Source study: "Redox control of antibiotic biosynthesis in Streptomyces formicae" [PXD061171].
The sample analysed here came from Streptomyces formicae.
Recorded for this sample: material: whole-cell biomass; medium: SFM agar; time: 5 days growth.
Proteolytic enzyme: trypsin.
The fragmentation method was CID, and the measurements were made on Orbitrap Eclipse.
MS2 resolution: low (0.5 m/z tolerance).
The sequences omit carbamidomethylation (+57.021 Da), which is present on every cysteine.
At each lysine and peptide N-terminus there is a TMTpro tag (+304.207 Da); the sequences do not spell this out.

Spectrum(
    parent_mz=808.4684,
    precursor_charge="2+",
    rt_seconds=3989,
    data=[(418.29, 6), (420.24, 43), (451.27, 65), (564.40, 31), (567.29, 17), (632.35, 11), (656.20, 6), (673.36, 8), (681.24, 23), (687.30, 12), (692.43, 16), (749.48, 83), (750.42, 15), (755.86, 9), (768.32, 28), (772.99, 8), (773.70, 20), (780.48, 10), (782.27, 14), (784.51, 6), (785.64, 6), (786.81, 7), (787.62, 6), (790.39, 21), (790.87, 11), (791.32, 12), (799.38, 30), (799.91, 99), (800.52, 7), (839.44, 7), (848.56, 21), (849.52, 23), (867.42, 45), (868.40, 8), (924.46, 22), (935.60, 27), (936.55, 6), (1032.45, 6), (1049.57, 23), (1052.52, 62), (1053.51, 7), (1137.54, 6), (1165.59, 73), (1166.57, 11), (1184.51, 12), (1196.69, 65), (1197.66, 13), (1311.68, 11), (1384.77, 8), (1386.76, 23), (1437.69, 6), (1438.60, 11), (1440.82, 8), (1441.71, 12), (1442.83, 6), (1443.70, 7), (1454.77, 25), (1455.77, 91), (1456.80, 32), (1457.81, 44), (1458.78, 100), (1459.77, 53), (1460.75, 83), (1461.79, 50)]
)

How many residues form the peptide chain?
The peptide has 9 residues.

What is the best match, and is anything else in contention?
DFNSVGQLK
Chance of being right: 99%
Next best: -

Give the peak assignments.
ion	m/z
precursor-H2O 2+	799.91
y4	749.48
b8	1165.59
y1	451.27
y8	1196.69
b7	1052.52
b5	867.42
b1	420.24
y2	564.40
b4	768.32
y6	935.60
b3	681.24
b5-H2O	849.52
y7	1049.57
b6	924.46
y5	848.56
b2	567.29
y3	692.43
y4 isotope	750.42
y8 isotope	1197.66
b8 isotope	1166.57
b5 isotope	868.40
a5	839.44
b7 isotope	1053.51
a8	1137.54
y6 isotope	936.55

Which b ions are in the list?
b1, b2, b3, b4, b5, b6, b7 and b8.

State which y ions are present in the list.
y1, y2, y3, y4, y5, y6, y7 and y8.

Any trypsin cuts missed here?
No missed cleavages.

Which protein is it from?
DNA topoisomerase 1 (topA, A0A291QD26), residues 249 to 257.